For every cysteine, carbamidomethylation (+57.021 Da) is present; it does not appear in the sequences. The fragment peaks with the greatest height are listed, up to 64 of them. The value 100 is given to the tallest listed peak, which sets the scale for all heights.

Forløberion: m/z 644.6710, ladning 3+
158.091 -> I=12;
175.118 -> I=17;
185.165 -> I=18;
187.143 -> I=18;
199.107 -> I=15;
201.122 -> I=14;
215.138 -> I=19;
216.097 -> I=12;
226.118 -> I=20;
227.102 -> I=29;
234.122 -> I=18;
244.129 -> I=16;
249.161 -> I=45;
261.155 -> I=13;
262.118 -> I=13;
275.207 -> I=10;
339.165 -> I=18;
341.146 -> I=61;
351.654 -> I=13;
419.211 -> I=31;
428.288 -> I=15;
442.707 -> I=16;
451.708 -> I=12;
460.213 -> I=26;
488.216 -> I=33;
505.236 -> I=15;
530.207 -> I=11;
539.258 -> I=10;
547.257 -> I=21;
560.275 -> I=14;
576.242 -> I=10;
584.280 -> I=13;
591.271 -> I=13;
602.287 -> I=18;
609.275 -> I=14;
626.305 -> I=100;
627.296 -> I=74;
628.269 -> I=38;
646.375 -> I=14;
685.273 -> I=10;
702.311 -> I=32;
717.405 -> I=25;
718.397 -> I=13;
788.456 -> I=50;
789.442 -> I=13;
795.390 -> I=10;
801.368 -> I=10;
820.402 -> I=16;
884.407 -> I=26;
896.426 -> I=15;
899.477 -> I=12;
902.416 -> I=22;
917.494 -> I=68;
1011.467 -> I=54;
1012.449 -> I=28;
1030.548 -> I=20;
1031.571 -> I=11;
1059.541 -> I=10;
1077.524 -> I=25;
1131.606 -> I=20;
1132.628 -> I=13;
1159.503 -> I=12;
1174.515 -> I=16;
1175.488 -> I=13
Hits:
  DKTNDQVTIEAAEEIKK - 0.99
Modifications: none; Molecular formula: C81H138N22O32; Mass error: +3.3 ppm; Explained intensity: 30%; Bond coverage: 9 of 16; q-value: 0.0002; Order taken from the database: D1-K2, T3-Q6, E13-I15
Marked peaks:
158.091 -> I=12 (?);
175.118 -> I=17 (?);
185.165 -> I=18 (?);
187.143 -> I=18 (?);
199.107 -> I=15 (?);
201.122 -> I=14 (?);
215.138 -> I=19 (?);
216.097 -> I=12 (?);
226.118 -> I=20 (b2-H2O);
227.102 -> I=29 (b2-NH3);
234.122 -> I=18 (?);
244.129 -> I=16 (b2);
249.161 -> I=45 (?);
261.155 -> I=13 (?);
262.118 -> I=13 (?);
275.207 -> I=10 (y2);
339.165 -> I=18 (?);
341.146 -> I=61 (?);
351.654 -> I=13 (b6++);
419.211 -> I=31 (?);
428.288 -> I=15 (?);
442.707 -> I=16 (b8-H2O++);
451.708 -> I=12 (b8++);
460.213 -> I=26 (?);
488.216 -> I=33 (?);
505.236 -> I=15 (?);
530.207 -> I=11 (?);
539.258 -> I=10 (?);
547.257 -> I=21 (?);
560.275 -> I=14 (?);
576.242 -> I=10 (?);
584.280 -> I=13 (?);
591.271 -> I=13 (?);
602.287 -> I=18 (?);
609.275 -> I=14 (?);
626.305 -> I=100 (?);
627.296 -> I=74 (?);
628.269 -> I=38 (?);
646.375 -> I=14 (y5);
685.273 -> I=10 (b6-NH3);
702.311 -> I=32 (b6);
717.405 -> I=25 (y6);
718.397 -> I=13 (?);
788.456 -> I=50 (y7);
789.442 -> I=13 (?);
795.390 -> I=10 (?);
801.368 -> I=10 (b7);
820.402 -> I=16 (b15-H2O++);
884.407 -> I=26 (b8-H2O);
896.426 -> I=15 (?);
899.477 -> I=12 (y8-H2O);
902.416 -> I=22 (b8);
917.494 -> I=68 (y8);
1011.467 -> I=54 (?);
1012.449 -> I=28 (?);
1030.548 -> I=20 (?);
1031.571 -> I=11 (?);
1059.541 -> I=10 (?);
1077.524 -> I=25 (?);
1131.606 -> I=20 (y10);
1132.628 -> I=13 (?);
1159.503 -> I=12 (?);
1174.515 -> I=16 (?);
1175.488 -> I=13 (?)

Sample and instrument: Sample conditions: organism: Plasmodium falciparum; strain: NF54; extract: streptavidin pull-down of biotinylated proteins; method: nanoLC-MS/MS Orbitrap Exploris 480 DDA positive mode. The digestion used trypsin. These are HCD spectra.